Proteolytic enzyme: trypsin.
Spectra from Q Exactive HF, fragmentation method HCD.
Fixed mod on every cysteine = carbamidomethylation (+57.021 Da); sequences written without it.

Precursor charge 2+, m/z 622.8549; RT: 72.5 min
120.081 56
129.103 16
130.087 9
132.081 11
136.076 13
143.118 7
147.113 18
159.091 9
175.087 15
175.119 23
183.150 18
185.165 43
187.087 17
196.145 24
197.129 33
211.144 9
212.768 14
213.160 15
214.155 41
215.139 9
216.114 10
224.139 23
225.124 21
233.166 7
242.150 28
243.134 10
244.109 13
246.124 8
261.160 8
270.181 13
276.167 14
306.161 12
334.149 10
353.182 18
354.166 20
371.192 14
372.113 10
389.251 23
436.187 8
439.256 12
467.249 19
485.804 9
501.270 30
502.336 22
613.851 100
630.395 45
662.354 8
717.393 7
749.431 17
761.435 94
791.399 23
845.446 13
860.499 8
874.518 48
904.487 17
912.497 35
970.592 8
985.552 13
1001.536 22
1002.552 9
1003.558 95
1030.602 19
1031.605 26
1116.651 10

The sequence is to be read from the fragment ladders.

Precursor m/z 622.8549 at 2+ works out to 1243.695 Da neutral mass.

The y ions, taken from the C-terminus, build up from water plus a proton (19.018):
y1 175.119: +156.101 = R
y2 276.167: +101.048 = T
y3 389.251: +113.084 = L/I
y4 502.336: +113.085 = L/I
y5 630.395: +128.059 = Q
y6 761.435: +131.040 = M
y7 874.518: +113.083 = L/I
y8 1003.558: +129.040 = E
y9 1116.651: +113.093 = L/I
Last y ion to MH+: 128.05 = Q

Reading the b ions from the N-terminus, with a proton (1.007) as the start:
b2 242.150: +241.143 = a gap, perhaps L/I + Q
b3 371.192: +129.042 = E

Answer: the peptide is QLEIMQILTR, with calculated mass 1243.696 Da. These steps cannot tell L from I.

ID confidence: 99%
Identified fragments:
175.12 → y1 +R
276.17 → y2 +T
389.25 → y3 +L
502.34 → y4 +I
630.40 → y5 +Q
761.44 → y6 +M
874.52 → y7 +I
1003.56 → y8 +E
1116.65 → y9 +L
242.15 → b2 +QL
371.19 → b3 +E
985.55 → y8-H2O
224.14 → b2-H2O
225.12 → b2-NH3
353.18 → b3-H2O
354.17 → b3-NH3
467.25 → b4-NH3
214.16 → a2
613.85 → parent-H2O^2+
197.13 → LT-H2O internal
215.14 → LT internal
243.13 → LE internal
Probably mixed in: GWPLELLCEK (2+, m/z 622.82): y1 147.11, b2 244.11, y3 436.19, y5 662.35, y6 791.40, y7 904.49, y8 1001.54